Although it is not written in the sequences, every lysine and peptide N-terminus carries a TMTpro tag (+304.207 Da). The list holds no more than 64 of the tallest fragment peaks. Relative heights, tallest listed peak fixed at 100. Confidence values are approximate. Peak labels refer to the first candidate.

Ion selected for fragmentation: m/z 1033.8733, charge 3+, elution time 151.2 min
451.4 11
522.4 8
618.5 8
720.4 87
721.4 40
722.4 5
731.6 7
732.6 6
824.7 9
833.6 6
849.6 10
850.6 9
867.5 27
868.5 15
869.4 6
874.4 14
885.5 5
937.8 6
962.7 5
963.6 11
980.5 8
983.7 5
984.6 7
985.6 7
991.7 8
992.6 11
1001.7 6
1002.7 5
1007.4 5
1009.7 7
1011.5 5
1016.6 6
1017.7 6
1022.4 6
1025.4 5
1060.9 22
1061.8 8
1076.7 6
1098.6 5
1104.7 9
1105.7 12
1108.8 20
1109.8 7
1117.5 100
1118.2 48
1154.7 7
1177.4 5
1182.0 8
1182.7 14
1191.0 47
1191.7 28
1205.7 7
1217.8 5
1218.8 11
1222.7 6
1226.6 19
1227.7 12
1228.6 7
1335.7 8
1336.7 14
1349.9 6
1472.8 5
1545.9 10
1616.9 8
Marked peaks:
720.4	y7
867.5	y8 +F
980.5	y9 +L
1222.7	y11 +NQ
1335.7	y12 +L
937.8	y17²⁺
1001.7	y18²⁺ +Q
885.5	b5
984.6	b6 +V
1098.6	b7 +N
1226.6	b8 +Q
833.6	b12²⁺
1060.9	b16²⁺
1117.5	b17²⁺ +L
1191.0	b18²⁺ +F
849.6	y8-H2O
962.7	y9-H2O
963.6	y9-NH3
1205.7	y11-NH3
992.6	y18-H2O²⁺
824.7	b12-H2O²⁺
874.4	b13-H2O²⁺
1182.0	b18-H2O²⁺
721.4	y7 M+1
1227.7	b8 M+1
What it could be:
1. SYAMQVNQPLQTVLNQLFPGYGNGR (confidence 0.90)
Mods: only the fixed ones
Molecular formula: C132[13C]7H216N36[15N]2O40S
Theoretical neutral mass: 3098.5932 Da
Backbone bonds with an ion: 10 of 24
Protein: E3 ubiquitin-protein ligase UHRF1 (UHRF1, Q96T88)
Location: 769-793
Observed mass: 3098.598 Da

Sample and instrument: Origin (species): Homo sapiens. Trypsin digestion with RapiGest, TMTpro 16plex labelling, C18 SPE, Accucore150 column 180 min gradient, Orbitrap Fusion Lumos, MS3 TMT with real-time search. Conditions of this sample: strain: HEK293T; material: cultured cells; extract: AHA-labelled newly synthesized proteins, streptavidin enrichment. Enzyme: trypsin. The mass spectrometer used was Orbitrap Fusion Lumos, with CID as the fragmentation method. MS2 resolution: low (0.5 m/z tolerance).